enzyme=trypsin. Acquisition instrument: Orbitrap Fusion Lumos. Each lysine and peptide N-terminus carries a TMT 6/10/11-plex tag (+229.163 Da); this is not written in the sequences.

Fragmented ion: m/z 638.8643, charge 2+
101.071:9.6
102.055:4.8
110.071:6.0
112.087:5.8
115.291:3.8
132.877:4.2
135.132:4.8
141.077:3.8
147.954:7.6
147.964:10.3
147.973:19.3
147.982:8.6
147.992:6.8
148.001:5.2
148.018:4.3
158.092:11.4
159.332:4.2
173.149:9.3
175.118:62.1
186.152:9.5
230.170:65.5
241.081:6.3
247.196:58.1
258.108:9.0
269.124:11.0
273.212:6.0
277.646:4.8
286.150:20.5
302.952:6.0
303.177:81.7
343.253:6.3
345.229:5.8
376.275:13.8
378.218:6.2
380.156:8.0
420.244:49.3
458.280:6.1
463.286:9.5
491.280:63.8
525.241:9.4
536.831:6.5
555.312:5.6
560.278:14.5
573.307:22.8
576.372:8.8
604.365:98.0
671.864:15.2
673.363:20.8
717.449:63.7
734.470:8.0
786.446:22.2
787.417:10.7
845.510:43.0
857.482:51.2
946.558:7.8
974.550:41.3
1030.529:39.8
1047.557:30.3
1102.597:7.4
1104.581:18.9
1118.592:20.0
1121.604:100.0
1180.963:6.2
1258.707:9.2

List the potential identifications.
W[Trp->Kynurenin]ALLQEQR
Posterior probability: 90%

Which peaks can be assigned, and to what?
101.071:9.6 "Imm-Q"
102.055:4.8 "Imm-E"
110.071:6.0 "?"
112.087:5.8 "Imm-R-NH3"
115.291:3.8 "?"
132.877:4.2 "?"
135.132:4.8 "?"
141.077:3.8 "?"
147.954:7.6 "?"
147.964:10.3 "?"
147.973:19.3 "?"
147.982:8.6 "?"
147.992:6.8 "?"
148.001:5.2 "?"
148.018:4.3 "?"
158.092:11.4 "y1-NH3"
159.332:4.2 "?"
173.149:9.3 "?"
175.118:62.1 "y1"
186.152:9.5 "?"
230.170:65.5 "cleaved tag"
241.081:6.3 "?"
247.196:58.1 "?"
258.108:9.0 "int QE"
269.124:11.0 "?"
273.212:6.0 "?"
277.646:4.8 "?"
286.150:20.5 "y2-NH3"
302.952:6.0 "?"
303.177:81.7 "y2"
343.253:6.3 "?"
345.229:5.8 "?"
376.275:13.8 "?"
378.218:6.2 "?"
380.156:8.0 "?"
420.244:49.3 "b1"
458.280:6.1 "?"
463.286:9.5 "a2"
491.280:63.8 "b2"
525.241:9.4 "?"
536.831:6.5 "?"
555.312:5.6 "?"
560.278:14.5 "y4"
573.307:22.8 "?"
576.372:8.8 "a3"
604.365:98.0 "b3"
671.864:15.2 "?"
673.363:20.8 "y5"
717.449:63.7 "b4"
734.470:8.0 "?"
786.446:22.2 "y6"
787.417:10.7 "?"
845.510:43.0 "b5"
857.482:51.2 "y7"
946.558:7.8 "a6"
974.550:41.3 "b6"
1030.529:39.8 "?"
1047.557:30.3 "?"
1102.597:7.4 "?"
1104.581:18.9 "?"
1118.592:20.0 "?"
1121.604:100.0 "?"
1180.963:6.2 "?"
1258.707:9.2 "?"

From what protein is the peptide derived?
Keratin, type II cytoskeletal 7 (KRT86, A0A8I3PV96), residues 123 to 130.

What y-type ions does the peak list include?
y1, y2, y4, y5, y6 and y7.

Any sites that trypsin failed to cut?
No, none.

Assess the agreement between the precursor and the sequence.
The calculated m/z comes out at 638.8642, for an error of +0.2 ppm.